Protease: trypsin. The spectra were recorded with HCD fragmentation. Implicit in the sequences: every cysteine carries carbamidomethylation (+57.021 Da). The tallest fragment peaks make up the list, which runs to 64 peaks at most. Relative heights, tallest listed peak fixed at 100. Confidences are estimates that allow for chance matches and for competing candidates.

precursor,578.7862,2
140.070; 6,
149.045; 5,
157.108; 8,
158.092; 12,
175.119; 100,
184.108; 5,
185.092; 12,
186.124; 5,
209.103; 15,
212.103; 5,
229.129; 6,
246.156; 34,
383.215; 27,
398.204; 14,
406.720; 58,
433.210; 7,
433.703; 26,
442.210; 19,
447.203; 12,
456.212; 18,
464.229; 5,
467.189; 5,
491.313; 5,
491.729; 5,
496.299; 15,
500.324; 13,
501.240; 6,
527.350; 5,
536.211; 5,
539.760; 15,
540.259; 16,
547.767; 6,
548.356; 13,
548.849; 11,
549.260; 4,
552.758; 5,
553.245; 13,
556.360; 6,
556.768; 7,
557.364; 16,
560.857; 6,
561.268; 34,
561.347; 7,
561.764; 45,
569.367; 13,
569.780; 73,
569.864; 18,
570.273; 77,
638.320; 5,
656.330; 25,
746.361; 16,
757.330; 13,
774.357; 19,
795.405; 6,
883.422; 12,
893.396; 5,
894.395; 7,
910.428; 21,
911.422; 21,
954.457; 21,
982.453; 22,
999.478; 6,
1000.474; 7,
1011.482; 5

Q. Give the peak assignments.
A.
  175.119 y1 +R
  246.156 y2 +A
  383.215 y3 +H
  496.299 y4 +L
  656.330 y5 +C
  406.720 y6++ +R
  464.229 y7++ +D
  501.240 b4
  774.357 b6 +CL
  911.422 b7 +H
  456.212 b7++
  982.453 b8 +A
  491.729 b8++
  157.108 y1-H2O
  158.092 y1-NH3
  229.129 y2-NH3
  795.405 y6-NH3
  398.204 y6-NH3++
  910.428 y7-NH3
  1011.482 y8-NH3
  212.103 b2-H2O
  757.330 b6-NH3
  894.395 b7-NH3
  447.203 b7-H2O++
  746.361 a6
  883.422 a7
  954.457 a8
  569.780 prec-H2O++
  570.273 prec-NH3++
  209.103 internal-HA

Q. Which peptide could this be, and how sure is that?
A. QTDRCLHAR (confident, 99%)

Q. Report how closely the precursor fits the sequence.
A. The m/z calculates to 578.7856, so the error is +1.0 ppm.

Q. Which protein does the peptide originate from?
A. Uterocalin (Q28388), residues 171 to 179; it is shared, with other genes numbering 2.